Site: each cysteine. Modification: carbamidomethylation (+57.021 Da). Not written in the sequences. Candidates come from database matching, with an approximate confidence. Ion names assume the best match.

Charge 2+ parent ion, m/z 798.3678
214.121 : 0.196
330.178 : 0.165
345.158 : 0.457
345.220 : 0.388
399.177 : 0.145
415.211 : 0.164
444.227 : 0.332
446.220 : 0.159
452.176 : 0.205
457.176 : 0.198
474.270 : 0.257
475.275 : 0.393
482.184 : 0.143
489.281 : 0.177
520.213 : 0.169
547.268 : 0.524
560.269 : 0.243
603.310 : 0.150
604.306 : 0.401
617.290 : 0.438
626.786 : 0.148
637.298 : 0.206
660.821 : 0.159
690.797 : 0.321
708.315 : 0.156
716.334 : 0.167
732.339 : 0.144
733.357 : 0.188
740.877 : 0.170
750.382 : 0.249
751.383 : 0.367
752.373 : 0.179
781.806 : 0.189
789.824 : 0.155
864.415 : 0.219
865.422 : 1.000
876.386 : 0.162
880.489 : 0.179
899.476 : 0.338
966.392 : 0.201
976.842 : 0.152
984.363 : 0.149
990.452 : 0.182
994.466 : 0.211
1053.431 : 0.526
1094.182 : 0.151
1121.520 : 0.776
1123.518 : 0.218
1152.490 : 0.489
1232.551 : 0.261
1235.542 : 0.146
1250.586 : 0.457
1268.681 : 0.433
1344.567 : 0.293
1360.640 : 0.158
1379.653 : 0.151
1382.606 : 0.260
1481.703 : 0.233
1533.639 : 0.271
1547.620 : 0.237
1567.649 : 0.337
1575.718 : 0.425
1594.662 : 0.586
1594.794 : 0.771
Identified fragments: 214.121 b2, 345.158 b3, 444.227 b4, 547.268 y5, 617.290 y11-H2O++, 732.339 y13-H2O++, 966.392 y8, 1053.431 y9, 1152.490 y10, 1382.606 y12, 1481.703 y13
First choice: NVMVVSCVCPSSEK
Probability: 0.99
Mods: only the fixed ones
Calculated monoisotopic mass: 1594.7153 Da
Error: +3.6 ppm
Intensity explained: 21%
Cleavages seen: 7 of 13
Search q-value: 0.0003
Measured neutral mass: 1594.721 Da

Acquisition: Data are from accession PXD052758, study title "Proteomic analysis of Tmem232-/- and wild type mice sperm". The sample was obtained from Mus musculus. Sample details: material: sperm from caudal epididymis; time: 8 weeks old; multiplexed genotypes: Tmem232 knockout and wild type. Enzyme used for proteolysis: trypsin. Spectra were acquired on timsTOF Pro. Multiply charged fragments may be listed at their singly charged m/z, since the data were charge-deconvoluted.